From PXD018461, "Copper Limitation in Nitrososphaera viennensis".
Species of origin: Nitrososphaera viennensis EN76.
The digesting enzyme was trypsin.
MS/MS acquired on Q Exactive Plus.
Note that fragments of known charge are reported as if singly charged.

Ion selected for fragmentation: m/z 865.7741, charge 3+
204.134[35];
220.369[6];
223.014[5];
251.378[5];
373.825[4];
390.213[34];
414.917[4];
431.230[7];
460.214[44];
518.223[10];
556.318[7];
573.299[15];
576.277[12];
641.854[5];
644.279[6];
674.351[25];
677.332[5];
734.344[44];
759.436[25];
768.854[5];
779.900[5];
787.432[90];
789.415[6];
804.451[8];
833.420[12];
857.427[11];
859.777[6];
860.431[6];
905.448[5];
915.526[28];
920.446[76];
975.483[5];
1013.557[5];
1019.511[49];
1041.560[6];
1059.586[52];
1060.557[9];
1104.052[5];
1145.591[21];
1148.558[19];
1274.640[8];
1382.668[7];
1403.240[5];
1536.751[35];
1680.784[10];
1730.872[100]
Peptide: RSTDITIKGSPGSFEVSVGTGEWGK
Chance of being right: 0.99
Theoretical neutral mass: 2594.2976 Da; Explained intensity: 68%; Bond coverage: 16 of 24; From protein: Zinc-ribbon domain-containing protein (NVIE_018880, A0A060HRI8); Protein positions: 63-87; Organism: Nitrososphaera viennensis
Ion assignments:
204.134 → y2+
390.213 → y3+
460.214 → b4+
518.223 → int PGSFE
573.299 → b5+
576.277 → y5+
674.351 → b6+
677.332 → y6+
734.344 → y7+
759.436 → a7+
779.900 → b15-H2O++
787.432 → b7+
833.420 → y8+
859.777 → p-H2O+++
915.526 → b8+
920.446 → y9+
1019.511 → y10+
1041.560 → b10-H2O+
1059.586 → b10+
1148.558 → y11+
1382.668 → y13+
1680.784 → y17+